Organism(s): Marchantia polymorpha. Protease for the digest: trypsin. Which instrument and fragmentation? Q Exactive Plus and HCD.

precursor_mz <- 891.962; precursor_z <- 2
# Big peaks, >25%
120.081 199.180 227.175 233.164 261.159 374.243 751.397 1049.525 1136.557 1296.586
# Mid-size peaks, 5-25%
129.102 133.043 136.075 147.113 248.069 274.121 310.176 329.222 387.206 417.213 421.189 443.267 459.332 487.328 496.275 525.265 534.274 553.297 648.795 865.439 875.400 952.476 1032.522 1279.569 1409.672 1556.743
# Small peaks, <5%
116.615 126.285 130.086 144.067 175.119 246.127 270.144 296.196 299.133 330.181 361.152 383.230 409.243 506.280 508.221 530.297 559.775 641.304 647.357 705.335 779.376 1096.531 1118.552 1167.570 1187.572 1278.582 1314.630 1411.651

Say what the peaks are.
m/z 147.113: y1
m/z 310.176: y2
m/z 409.243: y3
m/z 496.275: y4
m/z 553.297: y5
m/z 751.397: y7
m/z 865.439: y8
m/z 952.476: y9
m/z 1049.525: y10
m/z 525.265: y10^2
m/z 1136.557: y11
m/z 1296.586: y12
m/z 648.795: y12^2
m/z 1409.672: y13
m/z 705.335: y13^2
m/z 1556.743: y14
m/z 227.175: b2
m/z 374.243: b3
m/z 487.328: b4
m/z 647.357: b5
m/z 1032.522: b9
m/z 129.102: y1-H2O
m/z 130.086: y1-NH3
m/z 1118.552: y11-H2O
m/z 559.775: y11-H2O^2
m/z 1278.582: y12-H2O
m/z 1279.569: y12-NH3
m/z 199.180: a2
m/z 459.332: a4
m/z 233.164: int(LF-CO)
m/z 246.127: int(LC(cam)-CO)
m/z 248.069: int(C(cam)S)
m/z 261.159: int(LF)
m/z 274.121: int(LC(cam))
m/z 299.133: int(PSN)
m/z 361.152: int(LC(cam)S)
m/z 421.189: int(FLC(cam))
m/z 508.221: int(FLC(cam)S)
m/z 534.274: int(LFLC(cam))
m/z 120.081: immonium F
m/z 133.043: immonium C(cam)
m/z 136.075: immonium Y

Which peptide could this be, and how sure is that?
LLFLC(cam)SPSNPTGSVYK 0.99